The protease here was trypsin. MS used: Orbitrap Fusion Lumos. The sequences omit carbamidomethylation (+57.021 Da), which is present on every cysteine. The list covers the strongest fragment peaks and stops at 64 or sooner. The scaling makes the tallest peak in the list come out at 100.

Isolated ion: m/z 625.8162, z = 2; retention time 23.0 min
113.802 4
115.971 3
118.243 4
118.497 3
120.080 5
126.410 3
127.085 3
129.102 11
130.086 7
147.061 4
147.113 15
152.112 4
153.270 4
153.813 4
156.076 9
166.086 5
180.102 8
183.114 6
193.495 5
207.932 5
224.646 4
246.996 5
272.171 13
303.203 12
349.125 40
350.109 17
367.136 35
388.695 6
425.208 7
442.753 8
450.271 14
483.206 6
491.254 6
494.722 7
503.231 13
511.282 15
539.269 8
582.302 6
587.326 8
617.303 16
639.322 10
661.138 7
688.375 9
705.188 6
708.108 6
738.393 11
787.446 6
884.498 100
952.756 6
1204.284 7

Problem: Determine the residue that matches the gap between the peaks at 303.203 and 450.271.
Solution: Peak-to-peak difference 147.068; matches phenylalanine (F), residue mass 147.068.

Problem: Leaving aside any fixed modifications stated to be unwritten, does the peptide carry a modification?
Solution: None.

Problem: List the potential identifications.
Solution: DNHPVTHFGVK
Match probability: 99%

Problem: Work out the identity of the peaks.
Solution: 120.080 (imm(F)), 129.102 (y1-18), 130.086 (y1-17), 147.113 (y1), 303.203 (y3), 349.125 (b3-18), 350.109 (b3-17), 367.136 (b3), 442.753 (y8^2+), 450.271 (y4), 494.722 (b9-17^2+), 503.231 (b9^2+), 511.282 (y9^2+), 582.302 (internal-PVTHF), 587.326 (y5), 617.303 (p-17^2+), 639.322 (internal-PVTHFG), 688.375 (y6), 787.446 (y7), 884.498 (y8)